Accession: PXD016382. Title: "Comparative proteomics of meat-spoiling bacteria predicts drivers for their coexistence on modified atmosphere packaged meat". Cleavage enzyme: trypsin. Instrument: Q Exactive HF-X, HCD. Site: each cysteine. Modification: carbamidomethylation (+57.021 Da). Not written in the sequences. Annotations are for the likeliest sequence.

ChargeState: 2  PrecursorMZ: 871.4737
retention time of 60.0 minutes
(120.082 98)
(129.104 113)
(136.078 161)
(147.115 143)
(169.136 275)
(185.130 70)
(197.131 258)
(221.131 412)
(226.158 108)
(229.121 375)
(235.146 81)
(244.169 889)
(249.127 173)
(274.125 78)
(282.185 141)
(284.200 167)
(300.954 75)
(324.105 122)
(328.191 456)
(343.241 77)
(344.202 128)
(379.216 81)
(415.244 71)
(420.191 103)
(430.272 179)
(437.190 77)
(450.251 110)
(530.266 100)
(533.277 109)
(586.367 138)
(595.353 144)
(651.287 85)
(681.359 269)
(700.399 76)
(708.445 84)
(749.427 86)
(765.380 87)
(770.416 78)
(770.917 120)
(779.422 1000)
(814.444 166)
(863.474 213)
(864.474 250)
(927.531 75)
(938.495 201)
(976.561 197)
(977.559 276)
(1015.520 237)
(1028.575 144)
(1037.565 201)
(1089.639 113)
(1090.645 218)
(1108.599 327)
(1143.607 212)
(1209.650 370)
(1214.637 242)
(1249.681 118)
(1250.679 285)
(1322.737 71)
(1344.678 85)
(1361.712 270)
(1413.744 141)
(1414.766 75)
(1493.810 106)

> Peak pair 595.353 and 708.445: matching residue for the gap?
The spacing comes out at 113.092. That corresponds to leucine or isoleucine (L/I), residue mass 113.084.

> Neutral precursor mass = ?
From (m/z − 1.00728) × 2 we get 1740.933 Da.

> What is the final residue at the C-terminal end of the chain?
Lysine, symbol K.

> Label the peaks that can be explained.
120.082 imm(F); 129.104 y1-H2O; 147.115 y1; 221.131 a2; 249.127 b2; 343.241 y3-H2O; 420.191 b4; 533.277 b5; 595.353 y5; 708.445 y6; 938.495 y8; 1037.565 y9; 1108.599 y10; 1209.650 y11; 1322.737 y12; 1493.810 y14

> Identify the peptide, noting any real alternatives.
TFGNLTAVDDLSFTIK
Estimated confidence: 0.90
Not ruled out: none
Likely also present: IDVYCLINYGVSVPK (2+, m/z 870.47): 229.121 b2; 244.169 y2; 328.191 b3; 430.272 y4; 586.367 y6; 651.287 b5; 749.427 y7; 863.474 y8; 976.561 y9; 1089.639 y10; 1249.681 y11